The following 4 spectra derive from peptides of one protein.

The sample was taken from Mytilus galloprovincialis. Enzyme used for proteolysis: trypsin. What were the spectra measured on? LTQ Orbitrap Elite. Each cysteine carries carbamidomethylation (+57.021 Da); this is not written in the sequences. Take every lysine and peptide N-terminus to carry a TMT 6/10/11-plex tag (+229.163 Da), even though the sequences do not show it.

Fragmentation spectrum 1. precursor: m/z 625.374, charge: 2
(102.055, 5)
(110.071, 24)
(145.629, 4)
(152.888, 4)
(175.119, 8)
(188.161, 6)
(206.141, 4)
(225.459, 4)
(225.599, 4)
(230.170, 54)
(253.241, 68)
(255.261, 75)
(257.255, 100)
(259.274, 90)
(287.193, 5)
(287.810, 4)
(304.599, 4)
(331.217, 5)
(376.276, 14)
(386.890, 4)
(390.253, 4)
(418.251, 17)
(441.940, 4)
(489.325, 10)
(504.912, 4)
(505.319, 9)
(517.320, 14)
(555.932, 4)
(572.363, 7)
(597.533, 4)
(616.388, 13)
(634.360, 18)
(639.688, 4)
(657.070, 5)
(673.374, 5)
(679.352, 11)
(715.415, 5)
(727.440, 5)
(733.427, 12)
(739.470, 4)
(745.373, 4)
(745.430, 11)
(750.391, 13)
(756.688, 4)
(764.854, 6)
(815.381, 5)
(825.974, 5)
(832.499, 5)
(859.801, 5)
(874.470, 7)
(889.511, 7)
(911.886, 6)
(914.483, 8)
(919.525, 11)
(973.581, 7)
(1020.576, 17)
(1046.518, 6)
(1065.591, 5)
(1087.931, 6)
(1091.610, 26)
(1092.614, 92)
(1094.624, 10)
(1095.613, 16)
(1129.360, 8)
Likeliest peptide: TSVVEEK
Confidence in the match: 99%
Fragment assignments: 102.055 E immonium, 230.170 whole tag, 331.217 b1, 376.276 y1, 390.253 a2, 418.251 b2, 489.325 a3, 505.319 y2, 517.320 b3, 616.388 b4, 634.360 y3, 715.415 y4-H2O, 733.427 y4, 745.430 b5, 832.499 y5, 874.470 b6, 919.525 y6

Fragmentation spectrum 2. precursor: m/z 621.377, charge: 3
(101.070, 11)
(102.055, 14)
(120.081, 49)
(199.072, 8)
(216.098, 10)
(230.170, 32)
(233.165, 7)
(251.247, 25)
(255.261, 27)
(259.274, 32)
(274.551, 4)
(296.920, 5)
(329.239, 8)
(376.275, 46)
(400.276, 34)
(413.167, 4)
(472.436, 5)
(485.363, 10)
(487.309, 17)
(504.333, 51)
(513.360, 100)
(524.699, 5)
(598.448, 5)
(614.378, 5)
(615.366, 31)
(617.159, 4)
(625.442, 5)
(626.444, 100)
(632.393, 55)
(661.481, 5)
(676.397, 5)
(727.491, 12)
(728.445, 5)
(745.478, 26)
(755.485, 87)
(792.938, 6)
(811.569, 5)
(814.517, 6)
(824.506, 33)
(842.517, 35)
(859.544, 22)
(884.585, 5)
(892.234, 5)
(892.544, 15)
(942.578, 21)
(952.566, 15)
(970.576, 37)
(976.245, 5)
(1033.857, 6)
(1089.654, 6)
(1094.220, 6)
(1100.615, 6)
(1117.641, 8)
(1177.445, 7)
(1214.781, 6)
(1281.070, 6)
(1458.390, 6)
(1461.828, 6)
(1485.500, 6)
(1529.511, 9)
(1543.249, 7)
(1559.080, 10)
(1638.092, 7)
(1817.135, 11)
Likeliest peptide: VALLESQFLQQK
Confidence in the match: 99%
Fragment assignments: 101.070 Q immonium, 102.055 E immonium, 120.081 F immonium, 216.098 int(SQ), 230.170 whole tag, 329.239 b1, 376.275 y1, 400.276 b2, 485.363 a3, 487.309 y2-NH3, 504.333 y2, 513.360 b3, 598.448 a4, 614.378 y3-H2O, 626.444 b4, 632.393 y3, 727.491 a5, 728.445 y4-NH3, 745.478 y4, 755.485 b5, 824.506 b6-H2O, 842.517 b6, 892.544 y5, 942.578 a7, 952.566 b7-H2O, 970.576 b7, 1089.654 a8, 1100.615 b8-NH3, 1117.641 b8

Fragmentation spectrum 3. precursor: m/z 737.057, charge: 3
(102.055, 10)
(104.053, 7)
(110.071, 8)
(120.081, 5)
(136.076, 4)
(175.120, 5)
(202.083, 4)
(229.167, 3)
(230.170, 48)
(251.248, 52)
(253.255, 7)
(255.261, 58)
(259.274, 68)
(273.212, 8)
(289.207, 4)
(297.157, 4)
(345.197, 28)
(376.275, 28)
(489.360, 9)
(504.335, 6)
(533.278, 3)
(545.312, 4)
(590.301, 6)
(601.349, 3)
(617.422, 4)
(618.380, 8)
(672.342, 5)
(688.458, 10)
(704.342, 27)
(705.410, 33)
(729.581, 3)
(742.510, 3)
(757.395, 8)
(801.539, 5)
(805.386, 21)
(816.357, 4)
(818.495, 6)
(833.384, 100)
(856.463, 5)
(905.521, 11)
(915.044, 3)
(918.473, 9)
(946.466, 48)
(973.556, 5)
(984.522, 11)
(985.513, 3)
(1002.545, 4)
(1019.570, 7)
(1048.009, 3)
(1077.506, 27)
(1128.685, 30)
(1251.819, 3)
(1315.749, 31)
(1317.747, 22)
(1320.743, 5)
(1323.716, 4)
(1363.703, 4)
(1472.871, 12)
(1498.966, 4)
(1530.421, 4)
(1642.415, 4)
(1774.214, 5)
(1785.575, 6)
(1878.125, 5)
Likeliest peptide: DTSGNEIMINSISNQK
Confidence in the match: 99%
Fragment assignments: 102.055 E immonium, 104.053 M immonium, 202.083 int(NS), 230.170 whole tag, 345.197 b1, 376.275 y1, 504.335 y2, 533.278 b3, 590.301 b4, 601.349 y3-NH3, 618.380 y3, 704.342 b5, 705.410 y4, 805.386 a6, 816.357 b6-NH3, 818.495 y5, 833.384 b6, 905.521 y6, 918.473 a7, 946.466 b7, 1002.545 y7-NH3, 1019.570 y7, 1077.506 b8

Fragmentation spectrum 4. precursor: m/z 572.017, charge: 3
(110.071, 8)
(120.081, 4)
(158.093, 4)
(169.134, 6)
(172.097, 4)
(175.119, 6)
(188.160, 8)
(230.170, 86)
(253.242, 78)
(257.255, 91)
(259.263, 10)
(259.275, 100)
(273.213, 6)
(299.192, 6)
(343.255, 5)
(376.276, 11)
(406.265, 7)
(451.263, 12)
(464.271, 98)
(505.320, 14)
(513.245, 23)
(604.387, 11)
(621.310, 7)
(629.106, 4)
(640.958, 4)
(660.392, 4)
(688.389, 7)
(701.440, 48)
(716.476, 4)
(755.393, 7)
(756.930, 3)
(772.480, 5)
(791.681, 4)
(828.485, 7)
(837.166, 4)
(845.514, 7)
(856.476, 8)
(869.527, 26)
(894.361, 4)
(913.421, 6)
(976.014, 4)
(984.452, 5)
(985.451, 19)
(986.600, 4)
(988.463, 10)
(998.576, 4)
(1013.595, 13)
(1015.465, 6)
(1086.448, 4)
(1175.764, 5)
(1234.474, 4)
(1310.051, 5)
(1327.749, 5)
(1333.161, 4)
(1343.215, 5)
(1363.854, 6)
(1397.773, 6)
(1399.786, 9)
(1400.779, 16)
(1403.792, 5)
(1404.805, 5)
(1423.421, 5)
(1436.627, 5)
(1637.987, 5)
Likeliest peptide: EKEPAPVEK
Confidence in the match: 99%
Fragment assignments: 230.170 whole tag, 376.276 y1, 505.320 y2, 604.387 y3, 701.440 y4, 716.476 b2, 772.480 y5, 828.485 b3-NH3, 845.514 b3, 869.527 y6, 998.576 y7, 1013.595 b5

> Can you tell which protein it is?
STE20-like kinase (MGAL_10B065022, A0A8B6CCH4).

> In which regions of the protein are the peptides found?
TSVVEEK (375-381), EKEPAPVEK (408-416), DTSGNEIMINSISNQK (719-734), VALLESQFLQQK (993-1004).

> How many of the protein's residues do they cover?
44 of 1271 residues (3%).